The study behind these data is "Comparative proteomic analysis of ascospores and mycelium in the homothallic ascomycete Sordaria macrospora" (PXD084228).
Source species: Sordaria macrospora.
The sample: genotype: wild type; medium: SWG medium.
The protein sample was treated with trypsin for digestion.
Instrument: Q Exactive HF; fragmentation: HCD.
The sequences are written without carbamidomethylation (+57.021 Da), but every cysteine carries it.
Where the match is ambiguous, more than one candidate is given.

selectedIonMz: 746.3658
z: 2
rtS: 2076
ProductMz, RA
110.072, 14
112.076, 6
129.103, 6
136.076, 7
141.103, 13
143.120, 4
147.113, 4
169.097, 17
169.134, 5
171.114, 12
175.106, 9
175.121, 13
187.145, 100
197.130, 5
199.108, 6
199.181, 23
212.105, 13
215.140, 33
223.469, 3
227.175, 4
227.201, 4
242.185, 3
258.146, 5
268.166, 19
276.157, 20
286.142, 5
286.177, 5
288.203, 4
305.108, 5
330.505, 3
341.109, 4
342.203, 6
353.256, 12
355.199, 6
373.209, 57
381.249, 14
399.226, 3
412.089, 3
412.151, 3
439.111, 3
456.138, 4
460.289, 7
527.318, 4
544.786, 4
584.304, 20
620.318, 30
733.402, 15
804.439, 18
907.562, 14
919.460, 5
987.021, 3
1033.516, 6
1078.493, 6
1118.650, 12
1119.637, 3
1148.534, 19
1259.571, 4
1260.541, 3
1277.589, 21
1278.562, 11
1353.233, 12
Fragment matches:
175.121	y1
288.203	y2
460.289	y4
620.318	y5
733.402	y6
804.439	y7
919.460	y8
1033.516	y9
1148.534	y10
1277.589	y11
215.140	b2
1259.571	y11-H2O
1260.541	y11-NH3
197.130	b2-H2O
187.145	a2
268.166	int ATI-H2O
286.177	int ATI
ID: TLEDNDALCATIR, 99%
Precursor error: +9.1 ppm | Bond coverage: 10 of 12 | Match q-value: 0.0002 | Source protein: Protein-serine/threonine kinase (SMACR_02642, A0A8S9A5I8) | Protein positions: 175-187 | Taxon: Sordaria macrospora | Precursor neutral mass: 1490.717 Da